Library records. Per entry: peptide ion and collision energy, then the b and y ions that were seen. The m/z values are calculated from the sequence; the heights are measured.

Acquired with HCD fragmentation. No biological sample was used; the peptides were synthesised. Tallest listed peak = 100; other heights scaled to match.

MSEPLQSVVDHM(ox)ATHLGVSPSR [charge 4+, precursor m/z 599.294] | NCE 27
683.018 (100) = y19+++
755.043 (28) = y21+++
854.925 (18) = y16++
602.326 (14) = y6
726.032 (12) = y20+++
761.875 (11) = y14++
570.286 (10) = y16+++
918.955 (10) = y17++
219.080 (9) = b2
712.341 (9) = y13++
650.667 (8) = y18+++
612.972 (7) = y17+++
654.828 (6) = y12++
811.409 (6) = y15++
508.253 (5) = y14+++
348.122 (4) = b3
545.304 (4) = y5
715.410 (4) = y7
1024.023 (4) = y19++
446.236 (3) = y4
175.119 (2) = y1
426.738 (2) = y8++
975.497 (2) = y18++
359.204 (1) = y3

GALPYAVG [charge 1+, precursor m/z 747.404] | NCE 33
506.261 (100) = y5
573.303 (33) = b6
242.150 (24) = b3
339.203 (13) = b4
409.208 (12) = y4
246.145 (11) = y3
502.266 (11) = b5
175.108 (10) = y2
619.345 (8) = y6
672.372 (8) = b7
129.066 (2) = b2

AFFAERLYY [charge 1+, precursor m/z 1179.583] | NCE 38
219.113 (100) = b2
366.181 (88) = b3
722.362 (45) = b6
614.330 (26) = y4
437.218 (25) = b4
566.261 (10) = b5
345.145 (9) = y2
835.446 (7) = b7
743.372 (4) = y5
814.409 (4) = y6
998.509 (4) = b8
182.081 (3) = y1
961.478 (3) = y7

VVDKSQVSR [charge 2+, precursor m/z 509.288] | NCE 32
819.432 (100) = y7
576.310 (68) = y5
459.754 (41) = y8++
410.220 (39) = y7++
704.405 (29) = y6
175.119 (21) = y1
199.144 (16) = b2
352.706 (13) = y6++
489.278 (12) = y4
918.500 (10) = y8
262.151 (8) = y2
314.171 (6) = b3

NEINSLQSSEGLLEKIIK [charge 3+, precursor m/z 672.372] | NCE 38
244.093 (100) = b2
1216.715 (37) = y11
147.113 (31) = y1
357.177 (31) = b3
913.608 (29) = y8
260.197 (26) = y2
501.376 (26) = y4
743.503 (24) = y6
630.419 (22) = y5
1129.683 (19) = y10
373.281 (12) = y3
1344.773 (12) = y12
1042.651 (11) = y9
558.252 (9) = b5
457.308 (6) = y8++
672.890 (6) = y12++
856.587 (6) = y7
608.861 (5) = y11++
729.432 (4) = y13++
471.220 (2) = b4
565.345 (2) = y10++
671.336 (2) = b6
772.948 (2) = y14++
829.970 (2) = y15++

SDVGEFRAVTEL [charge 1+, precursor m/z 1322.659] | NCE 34
1120.600 (100) = y10
835.467 (38) = y7
791.368 (12) = b7
1191.564 (10) = b11
488.199 (8) = b5
635.267 (4) = b6
961.474 (4) = b9
302.135 (3) = b3
359.156 (3) = b4
688.399 (3) = y6
862.405 (3) = b8
1021.531 (3) = y9
362.192 (2) = y3
1062.521 (2) = b10
203.066 (1) = b2
964.510 (1) = y8

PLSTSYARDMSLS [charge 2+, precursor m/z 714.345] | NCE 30
1217.547 (100) = y11
211.144 (49) = b2
1029.467 (26) = y9
298.176 (24) = b3
1130.515 (23) = y10
605.282 (20) = b11++
1330.631 (20) = y12
942.435 (17) = y8
779.372 (13) = y7
1209.557 (13) = b11
219.134 (11) = y2
661.824 (7) = b12++
496.246 (6) = b9++
708.334 (6) = y6
561.766 (5) = b10++
1122.525 (5) = b10
399.224 (4) = b4
991.484 (3) = b9
106.050 (2) = y1
486.256 (2) = b5
649.319 (2) = b6
876.457 (2) = b8
609.277 (1) = y11++

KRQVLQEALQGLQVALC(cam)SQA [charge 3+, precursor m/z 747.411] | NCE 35
746.933 (100) = b13++
626.362 (52) = b11++
831.986 (48) = b15++
682.904 (45) = b12++
796.468 (41) = b14++
597.851 (21) = b10++
218.114 (16) = y2
477.280 (16) = b8++
888.528 (14) = b16++
1066.637 (14) = b9
305.146 (13) = y3
953.553 (13) = b8
533.822 (11) = b9++
753.473 (11) = b6
882.516 (9) = b7
465.176 (8) = y4
625.414 (8) = b5
1194.695 (7) = b10
512.330 (6) = b4
968.543 (4) = b17++
1251.717 (4) = b11
441.761 (3) = b7++
1364.801 (3) = b12
285.203 (2) = b2
578.260 (2) = y5

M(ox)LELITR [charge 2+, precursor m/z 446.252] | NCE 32
631.377 (100) = y5
502.335 (54) = y4
389.251 (33) = y3
276.167 (24) = y2
744.461 (21) = y6
390.169 (19) = b3
261.127 (15) = b2
175.119 (10) = y1

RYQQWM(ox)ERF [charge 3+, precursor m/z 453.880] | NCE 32
598.265 (100) = y4
576.289 (96) = b4
448.230 (91) = b3
451.230 (75) = y3
320.172 (59) = b2
322.187 (29) = y2
784.345 (26) = y5
166.086 (15) = y1
762.368 (8) = b5
224.619 (5) = b3++
392.676 (3) = y5++
299.636 (2) = y4++

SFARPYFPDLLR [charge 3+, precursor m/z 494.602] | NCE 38
613.367 (100) = y5
401.287 (68) = y3
516.314 (51) = y4
722.362 (49) = b6
624.348 (40) = y10++
175.119 (34) = y1
307.187 (24) = y5++
462.246 (22) = b4
1020.551 (17) = y8
235.108 (12) = b2
869.430 (9) = b7
288.203 (8) = y2
760.435 (7) = y6
280.153 (6) = b5++
697.883 (6) = y11++
231.627 (3) = b4++
306.145 (3) = b3
559.299 (3) = b5
588.830 (3) = y9++
923.499 (3) = y7
510.779 (2) = y8++

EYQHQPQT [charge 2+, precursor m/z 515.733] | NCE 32
120.066 (100) = y1
686.289 (100) = b5
345.177 (82) = y3
558.231 (82) = b4
456.204 (32) = b7++
783.342 (32) = b6
293.113 (23) = b2
421.172 (23) = b3
343.648 (18) = b5++
610.294 (18) = y5
392.175 (14) = b6++